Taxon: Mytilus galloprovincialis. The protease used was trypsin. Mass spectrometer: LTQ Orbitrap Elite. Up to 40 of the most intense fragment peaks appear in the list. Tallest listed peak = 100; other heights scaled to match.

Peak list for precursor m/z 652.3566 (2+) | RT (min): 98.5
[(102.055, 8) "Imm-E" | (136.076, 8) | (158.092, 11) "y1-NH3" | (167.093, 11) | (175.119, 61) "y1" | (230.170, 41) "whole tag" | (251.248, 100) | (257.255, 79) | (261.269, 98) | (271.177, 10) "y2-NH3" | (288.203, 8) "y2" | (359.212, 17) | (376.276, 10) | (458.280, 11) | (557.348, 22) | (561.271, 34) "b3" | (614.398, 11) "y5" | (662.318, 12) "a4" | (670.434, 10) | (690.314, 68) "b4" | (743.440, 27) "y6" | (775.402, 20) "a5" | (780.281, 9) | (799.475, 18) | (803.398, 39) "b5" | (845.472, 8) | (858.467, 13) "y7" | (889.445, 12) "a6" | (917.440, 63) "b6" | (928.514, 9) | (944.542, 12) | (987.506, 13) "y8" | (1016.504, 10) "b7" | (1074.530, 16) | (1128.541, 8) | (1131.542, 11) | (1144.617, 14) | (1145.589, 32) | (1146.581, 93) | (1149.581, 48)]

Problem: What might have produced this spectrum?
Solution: (tmt)-SEDEINVLR
Conf.: confident

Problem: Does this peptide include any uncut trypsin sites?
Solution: Count: 0.

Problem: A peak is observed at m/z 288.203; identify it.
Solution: m/z 288.203, ion y2, the last 2 residues (LR), charge 1+.

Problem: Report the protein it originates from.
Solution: Eukaryotic translation initiation factor 3 subunit L (MGAL_10B042192, A0A8B6FQN1), residues 183 to 191; the same sequence is also encoded elsewhere (other genes: 1).